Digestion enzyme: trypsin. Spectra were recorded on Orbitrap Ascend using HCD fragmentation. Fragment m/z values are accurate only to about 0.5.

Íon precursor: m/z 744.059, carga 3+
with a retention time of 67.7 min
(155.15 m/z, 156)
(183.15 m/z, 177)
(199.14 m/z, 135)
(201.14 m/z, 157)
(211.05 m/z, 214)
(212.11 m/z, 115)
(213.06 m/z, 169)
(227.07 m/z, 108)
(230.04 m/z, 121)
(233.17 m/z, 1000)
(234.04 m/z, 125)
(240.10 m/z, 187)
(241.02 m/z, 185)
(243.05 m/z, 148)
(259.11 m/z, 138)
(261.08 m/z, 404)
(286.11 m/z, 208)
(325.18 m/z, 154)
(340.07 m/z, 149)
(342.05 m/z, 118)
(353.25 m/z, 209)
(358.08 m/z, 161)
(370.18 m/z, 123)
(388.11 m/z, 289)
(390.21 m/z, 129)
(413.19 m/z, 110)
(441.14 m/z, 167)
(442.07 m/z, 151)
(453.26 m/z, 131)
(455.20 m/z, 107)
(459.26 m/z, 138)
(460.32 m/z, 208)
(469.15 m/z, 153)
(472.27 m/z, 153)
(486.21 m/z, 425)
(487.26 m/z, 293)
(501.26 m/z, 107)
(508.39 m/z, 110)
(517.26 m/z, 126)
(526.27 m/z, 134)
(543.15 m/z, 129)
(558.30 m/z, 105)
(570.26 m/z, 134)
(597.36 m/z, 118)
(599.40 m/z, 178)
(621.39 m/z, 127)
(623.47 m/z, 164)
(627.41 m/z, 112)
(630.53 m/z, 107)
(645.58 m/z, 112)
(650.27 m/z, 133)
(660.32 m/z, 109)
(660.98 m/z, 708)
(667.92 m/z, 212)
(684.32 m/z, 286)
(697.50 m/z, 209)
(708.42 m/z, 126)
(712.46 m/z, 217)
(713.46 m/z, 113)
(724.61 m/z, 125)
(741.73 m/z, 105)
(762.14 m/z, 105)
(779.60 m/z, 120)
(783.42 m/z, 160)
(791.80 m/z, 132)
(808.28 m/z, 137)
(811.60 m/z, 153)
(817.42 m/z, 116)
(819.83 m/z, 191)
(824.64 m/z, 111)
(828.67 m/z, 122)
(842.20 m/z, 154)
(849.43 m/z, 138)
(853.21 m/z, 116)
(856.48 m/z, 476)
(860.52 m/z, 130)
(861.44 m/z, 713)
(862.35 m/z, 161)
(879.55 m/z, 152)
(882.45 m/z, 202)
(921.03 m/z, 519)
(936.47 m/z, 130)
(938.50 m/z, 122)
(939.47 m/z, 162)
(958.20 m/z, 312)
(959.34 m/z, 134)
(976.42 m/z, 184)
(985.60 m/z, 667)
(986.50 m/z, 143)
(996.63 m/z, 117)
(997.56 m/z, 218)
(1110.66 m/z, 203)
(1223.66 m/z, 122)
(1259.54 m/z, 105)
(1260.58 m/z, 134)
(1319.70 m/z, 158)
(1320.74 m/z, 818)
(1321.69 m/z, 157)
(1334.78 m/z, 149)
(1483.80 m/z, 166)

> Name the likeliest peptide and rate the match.
  FLEEEVYPLLK(+8)PYESVMK(+8) (confident)

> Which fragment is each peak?
155.15 y1 | 233.17 a2 | 261.08 b2 | 286.11 y2 | 390.21 b3 | 455.20 y4-NH3 | 472.27 y4 | 501.26 b4-H2O | 660.98 y11++ | 856.48 y14++ | 861.44 y7 | 862.35 y7 M+1 | 882.45 a7 | 921.03 y15++ | 985.60 y16++ | 997.56 y8 | 1110.66 y9 | 1223.66 y10 | 1320.74 y11 | 1321.69 y11 M+1 | 1483.80 y12

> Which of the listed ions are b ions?
b2 and b3.

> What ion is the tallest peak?
The signal at m/z 233.17 corresponds to a2, namely the first 2 residues (FL), charge 1+, minus CO.

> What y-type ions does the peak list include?
y1, y2, y4, y7, y8, y9, y10, y11, y12, y14, y15 and y16.